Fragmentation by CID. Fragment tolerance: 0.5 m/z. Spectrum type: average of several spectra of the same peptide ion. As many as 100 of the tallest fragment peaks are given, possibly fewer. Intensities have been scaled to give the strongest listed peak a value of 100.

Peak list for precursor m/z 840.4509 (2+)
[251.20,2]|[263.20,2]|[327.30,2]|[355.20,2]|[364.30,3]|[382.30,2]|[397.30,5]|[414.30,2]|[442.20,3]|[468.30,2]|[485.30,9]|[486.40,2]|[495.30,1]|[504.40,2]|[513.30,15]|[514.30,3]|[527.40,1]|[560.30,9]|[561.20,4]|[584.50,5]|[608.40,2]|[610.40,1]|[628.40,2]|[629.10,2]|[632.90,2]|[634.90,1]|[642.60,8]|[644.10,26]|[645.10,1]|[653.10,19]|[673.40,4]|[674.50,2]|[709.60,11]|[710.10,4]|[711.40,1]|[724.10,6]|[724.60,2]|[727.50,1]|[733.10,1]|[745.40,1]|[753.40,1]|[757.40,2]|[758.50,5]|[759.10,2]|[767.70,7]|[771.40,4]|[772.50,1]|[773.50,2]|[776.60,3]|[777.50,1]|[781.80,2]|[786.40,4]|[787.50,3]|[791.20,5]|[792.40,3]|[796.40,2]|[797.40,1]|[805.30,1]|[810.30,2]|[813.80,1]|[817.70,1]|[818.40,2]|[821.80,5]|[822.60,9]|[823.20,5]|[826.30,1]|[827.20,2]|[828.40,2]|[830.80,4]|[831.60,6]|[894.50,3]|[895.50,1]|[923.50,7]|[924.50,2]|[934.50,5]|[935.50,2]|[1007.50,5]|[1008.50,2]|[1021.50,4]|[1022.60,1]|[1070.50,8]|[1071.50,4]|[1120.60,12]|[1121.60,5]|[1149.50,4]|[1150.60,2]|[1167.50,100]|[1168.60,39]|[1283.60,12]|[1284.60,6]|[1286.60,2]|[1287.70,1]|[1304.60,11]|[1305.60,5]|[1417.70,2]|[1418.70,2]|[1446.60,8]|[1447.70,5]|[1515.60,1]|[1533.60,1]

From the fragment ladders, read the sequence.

Precursor m/z = 840.4509, charge = 2+, neutral mass = 1678.887 Da.

y series, read from the C-terminus, beginning at water plus a proton (19.018):
y ion 397.30: +378.28 = an unassigned stretch
y ion 560.30: +163.00 = Y
y ion 673.40: +113.10 = L/I
y ion 786.40: +113.00 = L/I
y ion 923.50: +137.10 = H
y ion 1070.50: +147.00 = F
y ion 1167.50: +97.00 = P
y ion 1304.60: +137.10 = H
y ion 1417.70: +113.10 = L/I
Remainder from the last y ion to MH+: 262.19 = possibly D + F, or D + M(+15.99), or M + M, or V + Y

b series, N-terminal residue first, counted from a proton (1.007):
b ion 513.30: +512.29 = an unassigned stretch
b ion 757.40: +244.10 = possibly D + E, or F + P, or L/I + M, or M(+15.99) + P
b ion 894.50: +137.10 = H
b ion 1007.50: +113.00 = L/I
b ion 1120.60: +113.10 = L/I
b ion 1283.60: +163.00 = Y
b ion 1446.60: +163.00 = Y
(MH+ - H2O) less the final b ion: 215.28 = possibly K/Q + S, or N + T

From these steps alone: [262.19 Da]LHPFHLLYY[215.28 Da]. Read L as L or I.

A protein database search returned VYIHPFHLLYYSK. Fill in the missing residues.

262.19: VY, 262.132 by calculation
215.28: SK, 215.127 by calculation
Total: 1678.887 Da calculated, 1678.887 Da from the precursor.

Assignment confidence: 0.99
Assignments: 1167.50: y9+, 1168.60: y9+ M+1, 653.10: y10++, 513.30: b4+, 1120.60: b9+, 1283.60: b10+, 1304.60: y10+, 709.60: y11++, 485.30: a4+, 560.30: y4+, 1446.60: b11+, 1070.50: y8+, 923.50: y7+, 1284.60: b10+ M+1, 584.50: y9++, 1007.50: b8+, 1447.70: b11+ M+1, 397.30: y3+, 1121.60: b9+ M+1, 1305.60: y10+ M+1, 673.40: y5+, 786.40: y6+, 1149.50: y9-H2O+, 1071.50: y8+ M+1, 561.20: y4+ M+1, 894.50: b7+, 787.50: y6+ M+1, 514.30: b4+ M+1, 757.40: b6+, 924.50: y7+ M+1, 1286.60: y10-H2O+, 1417.70: y11+, 674.50: y5+ M+1, 1008.50: b8+ M+1, 1418.70: y11+ M+1, 895.50: b7+ M+1